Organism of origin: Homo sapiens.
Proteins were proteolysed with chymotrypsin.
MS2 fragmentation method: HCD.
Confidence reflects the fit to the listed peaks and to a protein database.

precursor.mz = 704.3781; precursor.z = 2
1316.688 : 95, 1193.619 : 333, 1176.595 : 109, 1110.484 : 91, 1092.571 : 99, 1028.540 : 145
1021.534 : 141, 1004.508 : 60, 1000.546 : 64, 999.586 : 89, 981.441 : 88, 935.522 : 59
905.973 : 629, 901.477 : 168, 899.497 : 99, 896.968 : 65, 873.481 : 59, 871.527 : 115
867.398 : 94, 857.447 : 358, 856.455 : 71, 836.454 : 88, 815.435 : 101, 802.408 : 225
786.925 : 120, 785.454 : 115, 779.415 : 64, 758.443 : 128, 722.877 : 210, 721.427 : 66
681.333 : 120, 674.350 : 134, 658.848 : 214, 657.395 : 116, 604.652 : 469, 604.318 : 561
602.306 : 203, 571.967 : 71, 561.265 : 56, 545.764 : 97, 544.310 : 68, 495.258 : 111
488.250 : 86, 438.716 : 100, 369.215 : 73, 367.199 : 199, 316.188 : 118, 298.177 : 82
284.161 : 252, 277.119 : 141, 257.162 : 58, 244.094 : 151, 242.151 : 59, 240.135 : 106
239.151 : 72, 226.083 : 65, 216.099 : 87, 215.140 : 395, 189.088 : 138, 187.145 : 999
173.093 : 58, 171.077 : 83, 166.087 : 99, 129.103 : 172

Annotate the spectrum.
166.087 is y1 +F, 1021.534 is y9, 1092.571 is y10 +A, 1193.619 is y11 +T, 215.140 is b2 +TI, 316.188 is b3 +T, 758.443 is b8, 871.527 is b9 +I, 999.586 is b10 +Q, 277.119 is y2-18, 1004.508 is y9-17, 1176.595 is y11-17, 298.177 is b3-18, 369.215 is b4-18, 187.145 is a2, 216.099 is internal-AGS

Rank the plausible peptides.
#1 TITAGSKVIQNEF (0.99)

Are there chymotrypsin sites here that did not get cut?
Missed cleavages: none.

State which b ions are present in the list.
b2, b3, b8, b9 and b10.

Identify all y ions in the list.
y1, y9, y10 and y11.